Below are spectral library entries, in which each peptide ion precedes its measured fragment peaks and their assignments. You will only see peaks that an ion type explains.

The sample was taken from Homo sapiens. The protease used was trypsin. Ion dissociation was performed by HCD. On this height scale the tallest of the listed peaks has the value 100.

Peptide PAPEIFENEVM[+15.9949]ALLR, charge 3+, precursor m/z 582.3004
-----
m/z:120.081 I:100 label:imm(F)
m/z:141.102 I:16 label:a2
m/z:169.096 I:13 label:b2
m/z:175.118 I:53 label:y1
m/z:271.175 I:10 label:y2-NH3
m/z:288.201 I:19 label:y2
m/z:340.186 I:51 label:internal PEI
m/z:395.195 I:15 label:b4
m/z:401.285 I:13 label:y3
m/z:472.323 I:50 label:y4
m/z:480.281 I:11 label:a5
m/z:487.253 I:12 label:internal PEIF
m/z:508.273 I:52 label:b5
m/z:555.359 I:62 label:y5-CH4SO
m/z:619.358 I:79 label:y5
m/z:627.351 I:5 label:a6
m/z:654.426 I:33 label:y6-CH4SO
m/z:655.338 I:24 label:b6
m/z:718.426 I:32 label:y6
m/z:784.385 I:6 label:b7
m/z:897.512 I:15 label:y8-CH4SO
m/z:898.433 I:5 label:b8
m/z:961.511 I:11 label:y8
-----
Confidence in the match: 99%

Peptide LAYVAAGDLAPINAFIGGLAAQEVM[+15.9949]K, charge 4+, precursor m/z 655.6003
-----
m/z:120.080 I:52 label:imm(F)
m/z:129.102 I:12 label:y1-H2O
m/z:136.075 I:53 label:imm(Y)
m/z:147.112 I:16 label:y1
m/z:157.133 I:26 label:a2
m/z:171.112 I:11 label:internal VA
m/z:183.148 I:45 label:internal PI-CO
m/z:185.128 I:36 label:b2
m/z:200.102 I:11 label:internal AQ
m/z:211.143 I:23 label:internal PI
m/z:228.133 I:22 label:internal IN
m/z:244.091 I:13 label:internal AGD
m/z:294.147 I:43 label:y2
m/z:299.170 I:13 label:internal INA
m/z:315.127 I:20 label:internal AAGD
m/z:325.185 I:77 label:internal PIN
m/z:333.154 I:28 label:internal NAF
m/z:334.177 I:18 label:internal AYV
m/z:348.190 I:52 label:b3
m/z:393.214 I:30 label:y3
m/z:396.222 I:65 label:internal APIN
m/z:405.212 I:23 label:internal AYVA
m/z:428.211 I:20 label:internal AQEV
m/z:446.238 I:11 label:internal INAF
m/z:447.259 I:32 label:b4
m/z:518.295 I:35 label:b5
m/z:522.256 I:34 label:y4
m/z:543.291 I:51 label:internal PINAF
m/z:586.317 I:17 label:y5-CH4SO
m/z:589.332 I:31 label:b6
m/z:633.288 I:23 label:y5-NH3
m/z:650.314 I:41 label:y5
m/z:657.354 I:49 label:y6-CH4SO
m/z:721.351 I:88 label:y6
m/z:728.390 I:47 label:y7-CH4SO
m/z:743.366 I:12 label:b8-H2O
m/z:761.378 I:100 label:b8
m/z:792.387 I:86 label:y7
m/z:837.941 I:14 label:y16 2+
m/z:874.462 I:33 label:b9
m/z:945.499 I:28 label:b10
m/z:955.518 I:50 label:y10-CH4SO
m/z:962.491 I:19 label:y9
m/z:1019.515 I:82 label:y10
m/z:1068.601 I:18 label:y11-CH4SO
m/z:1132.596 I:32 label:y11
m/z:1279.668 I:14 label:y12
-----
Confidence in the match: 99%

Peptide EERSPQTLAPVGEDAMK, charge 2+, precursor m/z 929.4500
-----
m/z:104.053 I:6 label:imm(M)
m/z:129.102 I:13 label:y1-H2O
m/z:130.086 I:14 label:y1-NH3
m/z:147.113 I:25 label:y1
m/z:169.133 I:5 label:internal PV-CO
m/z:197.128 I:5 label:internal PV
m/z:278.153 I:24 label:y2
m/z:302.097 I:4 label:internal GED
m/z:349.190 I:25 label:y3
m/z:373.134 I:5 label:internal GEDA
m/z:383.192 I:8 label:internal PVGE
m/z:415.192 I:9 label:b3
m/z:464.217 I:18 label:y4
m/z:498.218 I:22 label:internal PVGED
m/z:502.225 I:10 label:b4
m/z:506.753 I:4 label:b9 2+
m/z:569.255 I:16 label:internal PVGEDA
m/z:593.257 I:3 label:y5
m/z:650.280 I:30 label:y6
m/z:727.334 I:8 label:b6
m/z:749.346 I:4 label:y7
m/z:800.411 I:10 label:y15 2+
m/z:828.386 I:13 label:b7
m/z:846.402 I:67 label:y8
m/z:864.933 I:12 label:y16 2+
m/z:913.471 I:10 label:a8
m/z:917.440 I:25 label:y9
m/z:920.447 I:32 label:precursor-H2O 2+
m/z:923.453 I:4 label:b8-H2O
m/z:941.468 I:31 label:b8
m/z:984.509 I:24 label:a9
m/z:994.494 I:9 label:b9-H2O
m/z:995.483 I:4 label:b9-NH3
m/z:1012.504 I:100 label:b9
m/z:1030.513 I:5 label:y10
m/z:1131.563 I:5 label:y11
m/z:1180.629 I:10 label:a11
m/z:1208.625 I:17 label:b11
m/z:1265.645 I:5 label:b12
m/z:1356.683 I:8 label:y13
m/z:1394.694 I:10 label:b13
m/z:1509.715 I:24 label:b14
m/z:1580.749 I:12 label:b15
m/z:1683.807 I:5 label:a16
m/z:1711.798 I:9 label:b16
-----
Confidence in the match: 99%